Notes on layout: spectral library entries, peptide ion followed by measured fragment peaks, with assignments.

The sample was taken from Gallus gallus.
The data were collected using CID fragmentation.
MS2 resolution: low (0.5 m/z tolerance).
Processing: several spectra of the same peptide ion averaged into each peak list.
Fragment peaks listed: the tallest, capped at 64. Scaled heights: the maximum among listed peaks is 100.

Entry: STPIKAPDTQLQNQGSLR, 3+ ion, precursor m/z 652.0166
375.30	1	?
401.90	1	?
426.40	1	?
432.30	4	y4
458.40	3	y8^2
511.40	1	?
547.00	2	?
559.00	1	?
560.40	2	y5
568.00	3	b11-18^2
576.90	3	b11^2
583.80	10	y16-17^3 or y16-18^3
589.60	100	y16^3
590.80	2	?
618.80	2	?
623.10	1	?
632.00	3	b12-18^2
634.60	2	?
636.20	1	?
640.50	13	b12^2
641.40	2	?
674.40	6	y6
675.50	2	y6+i
679.00	1	?
698.00	1	?
714.60	2	y13^2
744.10	1	?
753.10	2	?
762.10	3	b14^2
778.70	2	?
790.60	1	?
802.50	7	y7
803.50	2	y7+i
834.10	1	?
872.70	1	?
874.90	2	?
875.60	1	?
881.70	1	?
883.70	32	y16^2
884.60	3	?
890.70	3	b17^2
915.50	3	y8
1039.50	1	?
P(correct): 99%

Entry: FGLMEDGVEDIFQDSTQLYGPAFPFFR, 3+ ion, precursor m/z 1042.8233
566.40	77	y4
567.40	12	y4+i
607.80	2	y10^2
707.30	2	?
713.40	19	y5
714.40	4	y5+i
849.30	6	b8
874.90	3	?
881.50	49	y7
882.50	12	y7+i
883.70	4	?
887.50	3	y15^2
893.40	3	?
938.50	78	y8
939.50	21	y8+i
940.50	2	?
947.80	6	?
948.30	4	?
956.90	6	b17^2
961.00	7	y16^2
962.00	2	?
978.30	6	b9
983.30	4	?
1004.50	7	b18-18^2
1013.60	86	b18^2
1014.50	6	?
1025.00	3	?
1080.60	3	?
1086.00	7	b19-18^2
1093.30	3	b10
1094.80	62	b19^2
1096.00	10	?
1101.50	27	y9
1102.60	8	y9+i
1114.70	6	?
1123.60	38	b20^2
1124.50	3	?
1139.60	2	y19^2
1188.40	4	b11-18
1198.70	4	?
1206.30	23	b11
1207.60	31	b22^2
1208.50	9	?
1209.50	2	?
1214.70	5	y10
1263.60	3	?
1267.10	5	?
1268.50	2	?
1272.00	4	b23-18^2
1272.30	5	?
1281.10	100	b23^2
1282.00	13	?
1353.40	9	b12
1354.30	4	b12+i
1355.60	4	?
1403.00	7	b25^2
1404.00	4	?
1476.80	7	b26^2
1477.60	3	?
1481.40	7	?
1482.50	3	?
1596.60	4	b14
1912.70	7	b17
1913.80	4	b17+i
P(correct): 99%

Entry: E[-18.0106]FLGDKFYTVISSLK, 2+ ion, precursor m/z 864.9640
286.10	6	?
347.20	6	y3
429.10	7	b4
434.30	32	y4
448.30	7	?
544.30	7	b5
546.90	8	?
547.50	17	y5
583.40	12	?
584.80	6	?
593.60	28	y10^2
611.30	6	?
639.40	6	?
646.50	13	y6
654.40	6	b6-18
679.60	11	y12^2
724.50	8	?
736.20	25	y13^2
737.20	8	?
747.50	30	y7
748.50	18	y7+i
753.10	7	?
791.40	7	a7
801.50	22	b7-18
802.40	14	?
811.40	13	?
819.40	32	b7
820.50	12	b7+i
833.90	7	?
834.60	12	?
843.60	6	?
847.20	34	?
850.30	12	?
856.00	23	p-18^2
856.60	11	?
910.50	73	y8
911.50	37	y8+i
912.40	9	?
924.70	17	?
982.50	12	b8
983.50	7	b8+i
1037.40	6	?
1039.40	8	?
1057.50	100	y9
1058.60	61	y9+i
1059.50	12	?
1065.40	16	b9-18
1066.40	12	b9-18+i
1067.20	6	?
1068.50	9	?
1083.20	12	?
1164.40	12	?
1165.70	6	b10-17
1182.40	24	b10
1183.40	11	b10+i
1185.60	17	y10
1186.70	9	y10+i
1277.50	13	?
1295.60	6	b11
1300.60	6	y11
1357.40	6	?
1365.50	7	b12-17
1382.90	6	b12
1452.60	7	?
P(correct): 99%

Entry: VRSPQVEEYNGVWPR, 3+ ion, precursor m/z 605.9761
272.20	35	y2
273.20	3	?
334.20	3	b6^2
390.40	2	?
398.90	9	b7^2
437.60	3	?
446.30	4	y7^2
454.40	3	?
458.30	79	y3
459.30	17	y3+i
463.40	19	b8^2
510.90	2	y8^2
530.90	4	?
536.00	4	?
545.00	26	b9^2
557.40	7	y4
558.60	3	y4+i
566.20	2	?
568.30	8	b5
575.50	5	y9^2
583.50	3	?
584.50	2	?
588.00	7	?
593.10	15	b10-18^2 or b10-17^2
594.30	10	?
595.40	2	?
596.60	5	?
621.60	3	?
630.50	10	b11^2
631.40	2	?
657.20	3	?
657.80	4	?
662.20	4	?
663.00	2	?
666.00	6	?
667.30	9	b6
668.50	4	?
671.10	38	b12-18^2
671.90	14	?
680.00	100	b12^2
680.90	13	?
697.20	3	?
711.50	7	?
728.40	15	y6
729.40	5	y6+i
755.30	2	?
759.10	4	?
764.20	24	b13-18^2 or b13-17^2
765.00	12	?
773.00	71	b13^2
773.90	21	?
781.00	2	y13^2
796.40	7	b7
797.40	2	b7+i
821.50	4	b14^2
874.40	4	y7-17
891.40	8	y7
892.40	3	y7+i
925.40	8	b8
926.40	4	b8+i
1003.40	3	?
1020.40	5	y8
1021.40	2	y8+i
1088.40	2	?
P(correct): 99%

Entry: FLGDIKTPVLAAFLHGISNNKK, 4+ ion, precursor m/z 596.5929
233.20	3	a2
261.10	3	b2
433.30	1	?
434.20	2	?
472.00	5	?
486.50	2	?
534.10	1	?
537.30	5	y15^3
543.00	1	?
546.30	1	?
564.90	2	?
571.00	2	?
578.50	1	?
579.60	5	y10^2
586.00	2	?
615.10	7	y11^2
645.40	4	?
650.70	15	y12^2
651.40	14	y18^3
689.60	2	?
694.10	2	?
702.90	10	y20-17^3 or y20-18^3
707.20	16	y13^2
708.90	100	y20^3
709.80	2	?
746.50	6	?
756.70	1	?
775.50	1	?
805.20	4	y15^2
806.20	1	?
855.80	3	y16^2
856.40	1	?
971.60	2	b9
972.50	1	b9+i
P(correct): 99%